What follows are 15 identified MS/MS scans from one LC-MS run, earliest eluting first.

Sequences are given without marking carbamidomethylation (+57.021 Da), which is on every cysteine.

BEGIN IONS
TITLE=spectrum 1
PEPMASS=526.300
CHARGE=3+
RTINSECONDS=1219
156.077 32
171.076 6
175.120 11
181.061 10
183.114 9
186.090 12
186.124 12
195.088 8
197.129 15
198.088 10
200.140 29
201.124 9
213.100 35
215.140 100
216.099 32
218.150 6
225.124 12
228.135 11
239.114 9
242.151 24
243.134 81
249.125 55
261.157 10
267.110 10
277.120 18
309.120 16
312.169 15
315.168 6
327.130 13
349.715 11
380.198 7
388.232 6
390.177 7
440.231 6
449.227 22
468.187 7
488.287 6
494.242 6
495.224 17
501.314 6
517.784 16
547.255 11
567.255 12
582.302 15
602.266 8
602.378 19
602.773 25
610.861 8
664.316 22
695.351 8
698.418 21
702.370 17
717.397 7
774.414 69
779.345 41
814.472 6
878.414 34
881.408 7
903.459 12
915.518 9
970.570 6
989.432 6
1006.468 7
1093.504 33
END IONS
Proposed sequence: NLEHISGKPININK (confidence 90%)
What each peak is: 200.140 (a2), 228.135 (b2), 261.157 (y2), 349.715 (y6^2), 488.287 (y4), 494.242 (b4), 610.861 (y11^2), 698.418 (y6), 970.570 (y9)
Likely also present: FEGDTLVNR [z=2] - 175.120 (y1), 277.120 (b2), 388.232 (y3), 501.314 (y4), 774.414 (y7), 903.459 (y8)

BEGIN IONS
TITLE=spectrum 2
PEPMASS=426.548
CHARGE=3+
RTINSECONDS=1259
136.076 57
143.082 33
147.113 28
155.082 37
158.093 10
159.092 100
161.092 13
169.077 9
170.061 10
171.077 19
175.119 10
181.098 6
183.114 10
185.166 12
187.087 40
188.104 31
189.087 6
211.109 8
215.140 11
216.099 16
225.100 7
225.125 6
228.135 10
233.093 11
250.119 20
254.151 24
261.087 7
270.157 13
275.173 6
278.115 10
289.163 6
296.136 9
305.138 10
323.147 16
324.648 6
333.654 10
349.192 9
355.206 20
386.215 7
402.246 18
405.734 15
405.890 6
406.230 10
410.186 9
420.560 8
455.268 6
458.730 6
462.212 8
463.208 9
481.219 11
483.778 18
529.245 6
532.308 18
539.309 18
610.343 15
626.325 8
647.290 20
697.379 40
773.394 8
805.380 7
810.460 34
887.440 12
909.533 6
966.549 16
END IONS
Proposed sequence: LNYNFDHVQK (confidence 90%)
What each peak is: 136.076 (imm. Y), 147.113 (y1), 211.109 (b2-NH3), 228.135 (b2), 275.173 (y2), 626.325 (y5), 773.394 (y6), 887.440 (y7)

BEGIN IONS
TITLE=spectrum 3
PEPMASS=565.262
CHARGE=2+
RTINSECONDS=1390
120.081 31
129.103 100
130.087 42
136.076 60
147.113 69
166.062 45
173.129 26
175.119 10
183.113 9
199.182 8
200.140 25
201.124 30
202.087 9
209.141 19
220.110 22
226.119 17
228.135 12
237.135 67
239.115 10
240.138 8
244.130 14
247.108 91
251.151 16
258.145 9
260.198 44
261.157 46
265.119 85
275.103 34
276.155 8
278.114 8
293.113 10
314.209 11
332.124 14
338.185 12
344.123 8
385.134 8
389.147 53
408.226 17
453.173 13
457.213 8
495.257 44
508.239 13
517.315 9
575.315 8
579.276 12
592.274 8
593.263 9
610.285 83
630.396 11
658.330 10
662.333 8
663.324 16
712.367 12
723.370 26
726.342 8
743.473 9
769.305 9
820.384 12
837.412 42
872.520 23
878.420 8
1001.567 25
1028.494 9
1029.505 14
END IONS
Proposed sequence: EYNIDSFNK (confidence 99%)
What each peak is: 120.081 (imm. F), 129.103 (y1-H2O), 130.087 (y1-NH3), 136.076 (imm. Y), 147.113 (y1), 200.140 (internal NI-CO), 228.135 (internal NI), 244.130 (y2-NH3), 261.157 (y2), 265.119 (a2), 275.103 (b2-H2O), 278.114 (internal YN), 293.113 (b2), 389.147 (b3-H2O), 408.226 (y3), 495.257 (y4), 592.274 (y5-H2O), 593.263 (y5-NH3), 610.285 (y5), 723.370 (y6), 820.384 (y7-NH3), 837.412 (y7)

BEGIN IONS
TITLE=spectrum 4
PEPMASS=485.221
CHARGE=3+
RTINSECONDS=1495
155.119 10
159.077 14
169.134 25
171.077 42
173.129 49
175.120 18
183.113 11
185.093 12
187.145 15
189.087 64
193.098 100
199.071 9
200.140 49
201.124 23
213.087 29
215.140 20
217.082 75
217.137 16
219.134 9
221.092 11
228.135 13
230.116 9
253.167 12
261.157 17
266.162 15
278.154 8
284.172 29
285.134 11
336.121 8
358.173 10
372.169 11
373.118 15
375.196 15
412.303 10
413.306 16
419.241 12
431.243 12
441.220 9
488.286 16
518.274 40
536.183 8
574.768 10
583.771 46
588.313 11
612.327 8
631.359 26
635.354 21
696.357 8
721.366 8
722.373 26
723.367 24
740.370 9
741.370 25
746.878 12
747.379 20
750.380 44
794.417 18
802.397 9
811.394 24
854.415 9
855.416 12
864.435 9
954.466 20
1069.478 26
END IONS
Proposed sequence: TDAPDCYLSFHK (confidence 99%)
What each peak is: 189.087 (a2), 199.071 (b2-H2O), 217.082 (b2), 266.162 (y2-H2O), 284.172 (y2), 372.169 (internal SFH), 373.118 (internal PDC), 431.243 (y3), 518.274 (y4), 536.183 (internal PDCY), 574.768 (y9-H2O^2), 583.771 (y9^2), 631.359 (y5), 794.417 (y6), 1069.478 (y8)
Likely also present: GYDFLNNK [z=2] - 221.092 (b2), 261.157 (y2), 336.121 (b3), 488.286 (y4), 635.354 (y5), 750.380 (y6)

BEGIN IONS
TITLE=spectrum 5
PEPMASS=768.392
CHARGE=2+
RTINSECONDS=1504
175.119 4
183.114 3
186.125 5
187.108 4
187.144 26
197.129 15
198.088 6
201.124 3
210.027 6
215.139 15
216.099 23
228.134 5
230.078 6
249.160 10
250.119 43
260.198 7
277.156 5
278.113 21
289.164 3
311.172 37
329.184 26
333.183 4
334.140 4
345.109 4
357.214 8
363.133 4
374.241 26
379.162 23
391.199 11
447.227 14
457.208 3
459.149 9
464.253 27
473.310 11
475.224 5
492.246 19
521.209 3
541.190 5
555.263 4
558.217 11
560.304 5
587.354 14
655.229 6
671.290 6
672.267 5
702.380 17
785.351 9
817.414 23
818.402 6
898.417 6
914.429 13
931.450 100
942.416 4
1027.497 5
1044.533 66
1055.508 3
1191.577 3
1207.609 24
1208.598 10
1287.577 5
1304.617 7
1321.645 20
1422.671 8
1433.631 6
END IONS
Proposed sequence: ITNYINDDNVNIK (confidence 99%)
What each peak is: 187.144 (a2), 197.129 (b2-H2O), 198.088 (internal TN-H2O), 215.139 (b2), 216.099 (internal TN), 228.134 (internal IN), 230.078 (internal ND), 249.160 (internal YI-CO), 250.119 (internal NY-CO), 260.198 (y2), 277.156 (internal YI), 278.113 (internal NY), 311.172 (b3-H2O), 329.184 (b3), 357.214 (y3-NH3), 374.241 (y3), 379.162 (internal TNY), 391.199 (internal NYI), 459.149 (internal NDDN), 464.253 (a4), 473.310 (y4), 475.224 (b4-NH3), 492.246 (b4), 587.354 (y5), 702.380 (y6), 817.414 (y7), 914.429 (y8-NH3), 931.450 (y8), 1044.533 (y9), 1207.609 (y10), 1304.617 (y11-NH3), 1321.645 (y11)

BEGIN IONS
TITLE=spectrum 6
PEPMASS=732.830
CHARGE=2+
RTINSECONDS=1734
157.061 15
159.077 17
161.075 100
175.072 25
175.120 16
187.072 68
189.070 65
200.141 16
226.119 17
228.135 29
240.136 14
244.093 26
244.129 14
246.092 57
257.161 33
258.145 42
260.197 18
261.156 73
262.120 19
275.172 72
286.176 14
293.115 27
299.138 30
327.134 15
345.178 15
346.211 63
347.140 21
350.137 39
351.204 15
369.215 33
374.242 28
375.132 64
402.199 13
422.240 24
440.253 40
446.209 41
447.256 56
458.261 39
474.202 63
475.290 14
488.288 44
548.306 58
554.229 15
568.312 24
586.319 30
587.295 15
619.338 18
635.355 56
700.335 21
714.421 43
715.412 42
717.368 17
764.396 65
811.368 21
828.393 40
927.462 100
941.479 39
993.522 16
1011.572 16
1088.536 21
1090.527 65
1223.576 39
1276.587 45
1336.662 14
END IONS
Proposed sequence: GMGEYYEFNINK (confidence 99%)
What each peak is: 161.075 (a2), 189.070 (b2), 244.129 (y2-NH3), 246.092 (b3), 261.156 (y2), 347.140 (a4), 350.137 (internal GEY), 374.242 (y3), 375.132 (b4), 488.288 (y4), 554.229 (internal YEFN), 635.355 (y5), 764.396 (y6), 927.462 (y7), 1090.527 (y8), 1276.587 (y10)
Likely also present: KIDDYLWVEQR [z=2] - 175.120 (y1), 717.368 (y5), 993.522 (y7), 1223.576 (y9), 1336.662 (y10)

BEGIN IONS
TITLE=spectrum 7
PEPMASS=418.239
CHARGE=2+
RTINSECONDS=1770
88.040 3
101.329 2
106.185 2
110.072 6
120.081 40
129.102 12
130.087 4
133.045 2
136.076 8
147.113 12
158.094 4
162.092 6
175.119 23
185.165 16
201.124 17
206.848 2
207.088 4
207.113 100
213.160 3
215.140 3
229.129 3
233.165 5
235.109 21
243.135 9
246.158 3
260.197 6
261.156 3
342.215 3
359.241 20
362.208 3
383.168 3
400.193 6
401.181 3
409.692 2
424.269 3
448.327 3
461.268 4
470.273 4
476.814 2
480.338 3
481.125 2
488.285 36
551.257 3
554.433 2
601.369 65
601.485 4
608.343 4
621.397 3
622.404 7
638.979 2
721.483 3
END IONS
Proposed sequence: SFLELAR (confidence 99%)
What each peak is: 120.081 (imm. F), 158.094 (y1-NH3), 175.119 (y1), 207.113 (a2), 215.140 (internal LE-CO), 229.129 (y2-NH3), 235.109 (b2), 243.135 (internal LE), 246.158 (y2), 342.215 (y3-NH3), 359.241 (y3), 470.273 (y4-H2O), 488.285 (y4), 601.369 (y5)

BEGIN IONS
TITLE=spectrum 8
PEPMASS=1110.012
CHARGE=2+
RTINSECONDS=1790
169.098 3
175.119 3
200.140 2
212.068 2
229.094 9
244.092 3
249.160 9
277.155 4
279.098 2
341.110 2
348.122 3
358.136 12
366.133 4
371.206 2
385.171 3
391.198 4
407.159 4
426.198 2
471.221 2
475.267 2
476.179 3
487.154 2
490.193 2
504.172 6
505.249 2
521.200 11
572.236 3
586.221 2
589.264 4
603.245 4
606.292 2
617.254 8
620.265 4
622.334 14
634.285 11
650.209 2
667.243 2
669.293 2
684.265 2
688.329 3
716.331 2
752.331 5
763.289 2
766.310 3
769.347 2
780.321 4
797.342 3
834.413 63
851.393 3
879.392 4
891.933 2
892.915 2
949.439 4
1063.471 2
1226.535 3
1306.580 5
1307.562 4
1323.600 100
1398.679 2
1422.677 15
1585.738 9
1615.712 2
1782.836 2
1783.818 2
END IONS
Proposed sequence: YINNEYVPYNDPDFSNVR (confidence 99%)
What each peak is: 175.119 (y1), 229.094 (internal NN), 244.092 (internal NE), 249.160 (a2), 277.155 (b2), 358.136 (internal NNE), 371.206 (y3-NH3), 391.198 (b3), 407.159 (internal NEY), 471.221 (internal INNE), 475.267 (y4), 490.193 (internal PYND), 505.249 (b4), 521.200 (internal NNEY), 606.292 (a5), 617.254 (b5-NH3), 622.334 (y5), 634.285 (b5), 780.321 (b6-NH3), 797.342 (b6), 834.413 (y7), 879.392 (b7-NH3), 949.439 (y8), 1063.471 (y9), 1226.535 (y10), 1306.580 (y11-NH3), 1323.600 (y11), 1422.677 (y12), 1585.738 (y13)

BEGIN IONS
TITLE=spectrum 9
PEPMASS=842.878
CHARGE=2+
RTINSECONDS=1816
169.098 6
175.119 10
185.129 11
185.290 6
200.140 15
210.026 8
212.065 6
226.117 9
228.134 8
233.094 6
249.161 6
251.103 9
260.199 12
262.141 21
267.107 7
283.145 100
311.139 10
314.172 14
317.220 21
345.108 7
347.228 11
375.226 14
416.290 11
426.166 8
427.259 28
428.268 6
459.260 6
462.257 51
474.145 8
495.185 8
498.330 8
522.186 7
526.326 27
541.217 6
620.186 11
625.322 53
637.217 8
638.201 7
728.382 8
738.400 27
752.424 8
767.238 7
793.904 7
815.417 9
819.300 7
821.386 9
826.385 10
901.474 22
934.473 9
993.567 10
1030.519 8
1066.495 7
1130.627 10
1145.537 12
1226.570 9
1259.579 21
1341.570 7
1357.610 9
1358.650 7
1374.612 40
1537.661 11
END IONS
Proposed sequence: FYDNDEYIYSLDK (confidence 99%)
What each peak is: 233.094 (internal YS-H2O), 251.103 (internal YS), 262.141 (y2), 283.145 (a2), 311.139 (b2), 345.108 (internal DND), 375.226 (y3), 426.166 (b3), 462.257 (y4), 474.145 (internal DNDE), 522.186 (internal NDEY), 625.322 (y5), 637.217 (b5-H2O), 638.201 (b5-NH3), 738.400 (y6), 901.474 (y7), 1030.519 (y8), 1145.537 (y9), 1259.579 (y10), 1374.612 (y11), 1537.661 (y12)

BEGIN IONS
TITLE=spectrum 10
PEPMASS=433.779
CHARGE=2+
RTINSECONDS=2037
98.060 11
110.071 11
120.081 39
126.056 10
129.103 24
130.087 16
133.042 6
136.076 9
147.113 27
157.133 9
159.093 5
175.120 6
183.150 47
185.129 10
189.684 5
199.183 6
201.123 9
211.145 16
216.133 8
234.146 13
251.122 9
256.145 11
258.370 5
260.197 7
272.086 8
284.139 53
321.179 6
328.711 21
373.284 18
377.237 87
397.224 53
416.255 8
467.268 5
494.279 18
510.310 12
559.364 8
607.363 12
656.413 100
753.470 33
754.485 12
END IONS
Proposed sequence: LPPWIIK (confidence 99%)
What each peak is: 129.103 (y1-H2O), 130.087 (y1-NH3), 147.113 (y1), 159.093 (imm. W), 183.150 (a2), 211.145 (b2), 256.145 (internal PW-CO), 260.197 (y2), 284.139 (internal PW), 328.711 (y5^2), 373.284 (y3), 377.237 (y6^2), 397.224 (internal PWI), 494.279 (b4), 510.310 (internal PWII), 559.364 (y4), 607.363 (b5), 656.413 (y5), 753.470 (y6)

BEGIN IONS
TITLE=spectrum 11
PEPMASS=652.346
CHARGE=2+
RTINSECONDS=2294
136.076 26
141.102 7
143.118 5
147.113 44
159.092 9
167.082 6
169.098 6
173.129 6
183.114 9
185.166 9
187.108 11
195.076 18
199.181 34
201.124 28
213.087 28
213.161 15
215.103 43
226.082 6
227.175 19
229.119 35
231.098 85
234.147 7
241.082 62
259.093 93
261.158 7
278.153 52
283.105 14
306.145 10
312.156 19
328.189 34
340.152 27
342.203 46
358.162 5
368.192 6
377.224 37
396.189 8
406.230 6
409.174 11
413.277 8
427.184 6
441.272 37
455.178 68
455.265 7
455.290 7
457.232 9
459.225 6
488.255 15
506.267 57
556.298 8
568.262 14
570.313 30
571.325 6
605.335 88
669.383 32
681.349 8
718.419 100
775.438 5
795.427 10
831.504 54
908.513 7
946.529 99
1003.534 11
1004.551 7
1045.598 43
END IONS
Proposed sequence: EEVDLLVEVMK (confidence 99%)
What each peak is: 147.113 (y1), 185.166 (internal LV-CO), 187.108 (internal VD-CO), 199.181 (internal LL-CO), 201.124 (internal EV-CO), 213.161 (internal LV), 215.103 (internal VD), 227.175 (internal LL), 229.119 (internal EV), 231.098 (a2), 241.082 (b2-H2O), 259.093 (b2), 278.153 (y2), 328.189 (internal VDL), 340.152 (b3-H2O), 342.203 (internal DLL), 358.162 (b3), 377.224 (y3), 441.272 (internal VDLL), 455.178 (b4-H2O), 455.290 (internal LLVE), 457.232 (internal EVDL), 459.225 (internal VEVM), 488.255 (y4-H2O), 506.267 (y4), 568.262 (b5-H2O), 605.335 (y5), 681.349 (b6-H2O), 718.419 (y6), 831.504 (y7), 946.529 (y8), 1045.598 (y9)

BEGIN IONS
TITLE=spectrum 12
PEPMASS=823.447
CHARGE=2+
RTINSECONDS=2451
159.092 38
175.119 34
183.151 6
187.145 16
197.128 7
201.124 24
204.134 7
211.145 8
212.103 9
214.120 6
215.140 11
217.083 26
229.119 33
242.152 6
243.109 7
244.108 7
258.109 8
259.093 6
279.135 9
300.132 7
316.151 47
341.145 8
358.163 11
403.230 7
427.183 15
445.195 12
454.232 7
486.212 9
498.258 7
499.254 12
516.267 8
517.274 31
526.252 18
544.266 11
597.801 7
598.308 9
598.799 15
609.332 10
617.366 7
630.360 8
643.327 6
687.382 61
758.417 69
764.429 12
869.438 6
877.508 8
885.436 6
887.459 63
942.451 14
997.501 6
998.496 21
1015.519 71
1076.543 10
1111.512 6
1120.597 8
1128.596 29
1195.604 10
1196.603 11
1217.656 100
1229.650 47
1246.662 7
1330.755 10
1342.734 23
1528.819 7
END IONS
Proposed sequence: TDVLPNELFLEVTR (confidence 99%)
What each peak is: 175.119 (y1), 217.083 (b2), 316.151 (b3), 341.145 (internal PNE), 454.232 (internal LPNE), 609.332 (y10^2), 617.366 (y5), 764.429 (y6), 877.508 (y7), 1120.597 (y9), 1217.656 (y10), 1330.755 (y11)
Likely also present: VEESVVNQGWITLQEAGINLDR [z=3] - 229.119 (b2), 358.163 (b3), 403.230 (y3), 445.195 (b4), 517.274 (y4), 544.266 (b5), 630.360 (y5), 643.327 (b6), 687.382 (y6), 758.417 (y7), 885.436 (b8), 887.459 (y8), 942.451 (b9), 1015.519 (y9), 1128.596 (y10), 1229.650 (y11), 1342.734 (y12), 1528.819 (y13)

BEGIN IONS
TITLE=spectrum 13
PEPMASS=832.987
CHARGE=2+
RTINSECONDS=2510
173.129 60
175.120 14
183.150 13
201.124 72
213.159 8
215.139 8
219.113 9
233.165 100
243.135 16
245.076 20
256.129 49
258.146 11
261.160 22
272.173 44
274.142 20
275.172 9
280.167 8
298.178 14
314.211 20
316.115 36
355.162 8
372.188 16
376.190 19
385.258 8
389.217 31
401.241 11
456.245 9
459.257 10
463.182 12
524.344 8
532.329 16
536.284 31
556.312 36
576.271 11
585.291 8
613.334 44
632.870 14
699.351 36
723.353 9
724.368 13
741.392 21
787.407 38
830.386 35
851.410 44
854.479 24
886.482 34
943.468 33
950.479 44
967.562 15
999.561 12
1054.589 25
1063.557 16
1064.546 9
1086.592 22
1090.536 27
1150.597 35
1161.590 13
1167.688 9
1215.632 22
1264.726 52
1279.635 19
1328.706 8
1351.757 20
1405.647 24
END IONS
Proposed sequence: SLLSPLSLIQGPPGTGK (confidence 99%)
What each peak is: 173.129 (a2), 201.124 (b2), 256.129 (internal PGT), 280.167 (internal LSP-H2O), 298.178 (internal LSP), 314.211 (b3), 401.241 (b4), 459.257 (y5), 524.344 (internal PLSLI), 556.312 (y6), 613.334 (y7), 632.870 (y13^2), 724.368 (y8-NH3), 741.392 (y8), 854.479 (y9), 967.562 (y10), 1054.589 (y11), 1167.688 (y12), 1264.726 (y13), 1351.757 (y14)
Likely also present: FIDEAFLMYFNQK [z=2] - 261.160 (b2), 275.172 (y2), 376.190 (b3), 389.217 (y3), 536.284 (y4), 576.271 (b5), 699.351 (y5), 830.386 (y6), 1405.647 (y11)

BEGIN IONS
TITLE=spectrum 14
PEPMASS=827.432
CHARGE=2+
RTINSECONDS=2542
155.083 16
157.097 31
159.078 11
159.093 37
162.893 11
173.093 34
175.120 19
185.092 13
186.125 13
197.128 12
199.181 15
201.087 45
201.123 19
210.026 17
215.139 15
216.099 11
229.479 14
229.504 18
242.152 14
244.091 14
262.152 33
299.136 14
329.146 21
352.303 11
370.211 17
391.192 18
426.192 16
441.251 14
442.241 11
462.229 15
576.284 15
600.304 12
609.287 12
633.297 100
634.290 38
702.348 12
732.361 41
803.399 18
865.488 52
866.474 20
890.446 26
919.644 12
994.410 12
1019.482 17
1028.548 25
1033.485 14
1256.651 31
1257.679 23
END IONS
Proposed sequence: SPNVDLYPDLVFFK (confidence 90%)
What each peak is: 157.097 (a2), 185.092 (b2), 299.136 (b3), 441.251 (y3), 609.287 (b6-NH3), 865.488 (y7), 1028.548 (y8), 1256.651 (y10)

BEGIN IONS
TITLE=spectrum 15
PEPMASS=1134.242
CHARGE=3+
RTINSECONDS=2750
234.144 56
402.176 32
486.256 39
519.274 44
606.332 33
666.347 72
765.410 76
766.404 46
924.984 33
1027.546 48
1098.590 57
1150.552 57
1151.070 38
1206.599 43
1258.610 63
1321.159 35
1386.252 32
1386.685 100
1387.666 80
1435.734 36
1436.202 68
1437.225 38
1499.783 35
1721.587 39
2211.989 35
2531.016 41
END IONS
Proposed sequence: GASTTLTELVQSIDKNNEIQCAYVVFDAVSK (confidence 90%)
What each peak is: 234.144 (y2), 519.274 (y5), 666.347 (y6), 765.410 (y7), 1027.546 (y9), 1098.590 (y10), 1150.552 (y20^2), 1258.610 (y11), 1386.685 (y12), 1435.734 (y25^2), 1499.783 (y13)

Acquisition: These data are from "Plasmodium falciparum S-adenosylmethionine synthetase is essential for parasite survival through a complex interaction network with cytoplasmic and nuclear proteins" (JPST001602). Conditions of this sample: organism: Plasmodium falciparum; strain: NF54; extract: streptavidin pull-down of biotinylated proteins; method: nanoLC-MS/MS Orbitrap Exploris 480 DDA positive mode. Proteins were digested with trypsin. MS/MS fragmentation: HCD.